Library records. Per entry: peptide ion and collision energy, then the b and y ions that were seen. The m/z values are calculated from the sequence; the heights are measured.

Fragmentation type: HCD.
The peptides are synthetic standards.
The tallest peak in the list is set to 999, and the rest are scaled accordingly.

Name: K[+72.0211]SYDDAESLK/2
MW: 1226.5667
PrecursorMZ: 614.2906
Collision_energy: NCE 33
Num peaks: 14
147.11 286 y1
260.20 108 y2
288.16 276 b2
347.23 336 y3
451.22 105 b3
476.27 75 y4
547.31 186 y5
566.25 35 b4
662.34 215 y6
752.31 41 b6
777.36 391 y7
881.35 30 b7
940.43 999 y8
1027.46 991 y9

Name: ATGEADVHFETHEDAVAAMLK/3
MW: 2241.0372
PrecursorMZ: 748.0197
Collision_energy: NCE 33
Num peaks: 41
147.11 961 y1
173.09 851 b2
230.11 85 b3
260.20 850 y2
359.16 284 b4
391.24 488 y3
462.27 404 y4
533.31 584 y5
542.78 270 y10++
545.22 121 b6
593.30 197 y11++
632.38 185 y6
648.29 96 b12++
657.82 77 y12++
703.42 343 y7
712.81 190 b13++
731.36 839 y13++
770.32 539 b14++
781.35 140 b8
799.89 999 y14++
805.84 795 b15++
818.44 516 y8
849.42 428 y15++
855.37 458 b16++
890.89 468 b17++
906.93 443 y16++
926.41 235 b18++
928.42 80 b9
942.45 471 y17++
947.49 681 y9
1006.97 94 y18++
1035.48 844 y19++
1048.47 70 b20++
1057.46 111 b10
1084.55 333 y10
1086.01 150 y20++
1158.51 76 b11
1185.59 333 y11
1314.64 466 y12
1461.70 391 y13
1598.76 135 y14

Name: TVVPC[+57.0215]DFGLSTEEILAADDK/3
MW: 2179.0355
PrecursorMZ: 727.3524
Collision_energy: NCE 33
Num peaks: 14
147.11 273 y1
201.12 999 b2
262.14 452 y2
300.19 333 b3
377.17 287 y3
448.20 368 y4
519.24 538 y5
632.33 713 y6
745.41 347 y7
874.45 288 y8
876.39 176 b8
1003.49 136 y9
1104.54 142 y10
1191.57 184 y11

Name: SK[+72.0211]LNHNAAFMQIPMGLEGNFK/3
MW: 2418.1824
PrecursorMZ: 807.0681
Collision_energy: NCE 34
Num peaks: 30
147.11 174 y1
201.12 71 b3++
258.14 97 b4++
288.16 46 b2
294.18 62 y2
401.24 39 b3
408.22 47 y3
419.21 90 b7++
454.73 113 b8++
465.25 190 y4
496.75 140 y9++
528.27 83 b9++
594.29 128 y5
617.32 40 y11++
652.34 77 b5
707.37 61 y6
764.39 278 y7
766.38 106 b6
837.42 197 b7
895.43 154 y8
908.46 462 b8
992.49 999 y9
1006.49 97 b18++
1055.53 444 b9
1105.57 59 y10
1166.58 83 y20++
1186.57 187 b10
1233.63 59 y11
1314.63 208 b11
1427.71 80 b12

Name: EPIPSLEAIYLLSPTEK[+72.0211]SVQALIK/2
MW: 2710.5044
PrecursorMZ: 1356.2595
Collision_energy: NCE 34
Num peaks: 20
147.11 177 y1
227.10 248 b2
340.19 191 b3
444.32 138 y4
572.38 272 y5
671.45 127 y6
758.48 271 y7
766.40 111 b7
837.44 257 b8
950.52 147 b9
958.59 133 y8
1113.58 281 b10
1226.66 266 b22++
1226.67 266 b11
1285.74 999 y11
1372.77 945 y12
1485.85 503 y13
1523.84 110 b14
1598.94 278 y14
1762.00 351 y15

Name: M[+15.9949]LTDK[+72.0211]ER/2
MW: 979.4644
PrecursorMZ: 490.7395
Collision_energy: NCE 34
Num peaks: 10
175.12 332 y1
261.13 154 b2
304.16 115 y2
360.68 15 y5++
362.17 27 b3
504.28 381 y3
619.30 352 y4
677.32 13 b5
720.35 999 y5
833.44 187 y6

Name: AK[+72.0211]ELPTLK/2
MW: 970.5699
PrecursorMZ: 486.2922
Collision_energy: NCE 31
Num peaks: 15
147.11 274 y1
229.65 4 y4++
260.20 174 y2
272.16 712 b2
361.24 42 y3
401.20 367 b3
413.24 5 b7++
450.77 395 y7++
458.30 684 y4
514.29 83 b4
571.38 299 y5
611.34 26 b5
700.42 999 y6
825.47 5 b7
900.54 59 y7

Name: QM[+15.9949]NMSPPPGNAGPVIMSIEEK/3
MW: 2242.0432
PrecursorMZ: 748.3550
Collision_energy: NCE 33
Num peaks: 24
147.11 582 y1
276.10 160 b2
276.16 293 y2
405.20 151 y3
518.28 160 y4
521.18 119 b4
523.28 181 y9++
605.31 542 y5
608.22 611 b5
705.27 151 b6
721.37 90 y14++
736.35 999 y6
769.90 554 y15++
802.32 157 b7
818.42 158 y16++
849.44 994 y7
948.51 616 y8
1045.56 949 y9
1102.58 843 y10
1173.62 178 y11
1198.50 102 b12
1287.66 74 y12
1344.68 123 y13
1441.74 448 y14

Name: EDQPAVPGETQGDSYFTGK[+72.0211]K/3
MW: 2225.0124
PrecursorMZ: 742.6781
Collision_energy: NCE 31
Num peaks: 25
147.11 999 y1
347.23 115 y2
373.14 206 b3
404.25 89 y3
408.22 31 y6++
470.19 74 b4
505.30 269 y4
541.23 212 b5
601.79 36 y10++
640.29 249 b6
716.83 95 y12++
793.87 673 y14++
794.37 476 b8
815.43 39 y6
902.46 257 y7
923.41 5 b9
927.45 54 y17++
991.48 466 y18++
1017.49 51 y8
1048.99 58 y19++
1074.51 337 y9
1202.57 19 y10
1209.54 19 b12
1489.68 22 y13
1586.73 78 y14

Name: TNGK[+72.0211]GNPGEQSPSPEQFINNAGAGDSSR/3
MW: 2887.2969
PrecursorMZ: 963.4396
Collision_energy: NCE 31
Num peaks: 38
175.12 783 y1
216.10 60 b2
262.15 96 y2
273.12 120 b3
349.18 534 y3
464.21 225 y4
464.21 225 b9++
473.24 263 b4
521.23 622 y5
530.26 21 b5
571.76 104 b11++
592.27 186 y6
644.30 594 b6
649.29 789 y7
663.80 74 b13++
712.33 148 b14++
720.33 294 y8
733.34 56 y14++
781.86 205 y15++
834.37 491 y9
873.91 94 y17++
917.42 132 y18++
927.42 56 b9
948.41 999 y10
1055.48 16 b10
1061.50 465 y11
1123.01 77 y22++
1142.51 464 b11
1184.54 127 b23++
1208.54 574 y24++
1208.57 574 y12
1213.05 15 b24++
1308.60 44 y25++
1326.59 135 b13
1336.62 89 y13
1562.72 34 y15
1746.80 87 y17
1833.84 52 y18

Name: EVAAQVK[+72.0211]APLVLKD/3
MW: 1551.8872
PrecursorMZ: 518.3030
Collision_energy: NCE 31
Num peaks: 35
134.04 93 y1
229.12 247 b2
262.14 542 y2
294.19 12 y5++
300.16 288 b3
342.72 809 y6++
375.22 370 y3
378.24 40 y7++
399.72 22 b7++
435.24 16 b8++
474.29 354 y4
478.29 24 y8++
483.77 72 b9++
499.25 385 b5
527.83 73 y9++
540.31 56 b10++
587.38 170 y5
589.84 8 b11++
591.86 18 y10++
598.32 267 b6
627.38 24 y11++
646.38 4 b12++
662.90 17 y12++
684.43 999 y6
710.43 6 b13++
755.47 476 y7
798.44 58 b7
869.47 99 b8
955.58 190 y8
966.53 5 b9
1054.65 86 y9
1178.68 40 b11
1182.71 5 y10
1253.75 3 y11
1291.76 22 b12

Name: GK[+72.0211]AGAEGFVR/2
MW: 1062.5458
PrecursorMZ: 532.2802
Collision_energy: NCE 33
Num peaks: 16
175.12 75 y1
258.14 372 b2
274.19 20 y2
304.16 7 y5++
329.18 110 b3
368.19 2 y7++
386.20 10 b4
421.26 10 y3
457.24 7 b5
478.28 131 y4
503.77 14 y9++
586.28 2 b6
607.32 85 y5
678.36 69 y6
735.38 530 y7
806.42 999 y8

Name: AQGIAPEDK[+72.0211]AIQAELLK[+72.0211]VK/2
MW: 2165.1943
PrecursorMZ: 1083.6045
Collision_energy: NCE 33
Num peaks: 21
147.11 143 y1
200.10 651 b2
246.18 161 y2
257.12 999 b3
370.21 232 b4
441.25 178 b5
446.30 407 y3
559.38 208 y4
672.47 150 y5
801.51 177 y6
863.49 375 y14++
872.55 419 y7
899.00 58 y15++
1000.60 494 y8
1113.69 401 y9
1184.72 348 y10
1384.84 208 y11
1499.87 201 y12
1628.91 88 y13
1725.96 818 y14
1797.00 238 y15